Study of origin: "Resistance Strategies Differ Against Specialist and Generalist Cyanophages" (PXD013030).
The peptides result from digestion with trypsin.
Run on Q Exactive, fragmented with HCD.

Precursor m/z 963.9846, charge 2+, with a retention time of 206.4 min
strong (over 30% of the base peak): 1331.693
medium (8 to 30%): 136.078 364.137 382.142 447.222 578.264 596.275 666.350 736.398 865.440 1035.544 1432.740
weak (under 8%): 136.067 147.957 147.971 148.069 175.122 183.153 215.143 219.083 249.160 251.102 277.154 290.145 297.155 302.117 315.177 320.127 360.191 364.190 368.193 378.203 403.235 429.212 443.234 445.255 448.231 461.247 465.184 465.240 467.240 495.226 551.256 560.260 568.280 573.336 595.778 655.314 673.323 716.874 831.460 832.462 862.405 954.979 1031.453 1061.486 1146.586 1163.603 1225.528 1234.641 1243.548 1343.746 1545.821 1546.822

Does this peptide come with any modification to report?
No reportable modification.

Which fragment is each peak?
y2 +DR (290.145); y5 +GLI (573.336); y6 +Y (736.398); y7 +E (865.440); y9 +AV (1035.544); y10 +Q (1163.603); y11 +A (1234.641); y12 +P (1331.693); y12^2 (666.350); y13 +T (1432.740); y13^2 (716.874); y14 +L (1545.821); b3 +MSY (382.142); b4 +L (495.226); b5 +T (596.275); y10-17 (1146.586); b5-18 (578.264); a5 (568.280); p-18^2 (954.979); internal-YL-28 (249.160); internal-SY (251.102); internal-YL (277.154); internal-PAQ (297.155); internal-YLT-18 (360.191); internal-PAQA (368.193); internal-YLT (378.203); y14 M+1 (1546.822)

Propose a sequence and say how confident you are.
  MSYLTPAQAVEYGLIDR (99%)

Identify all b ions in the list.
b3, b4 and b5.

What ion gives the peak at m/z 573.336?
m/z 573.336 corresponds to y5, i.e. the last 5 residues (GLIDR), charge 1+.

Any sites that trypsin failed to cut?
Missed cleavages: none.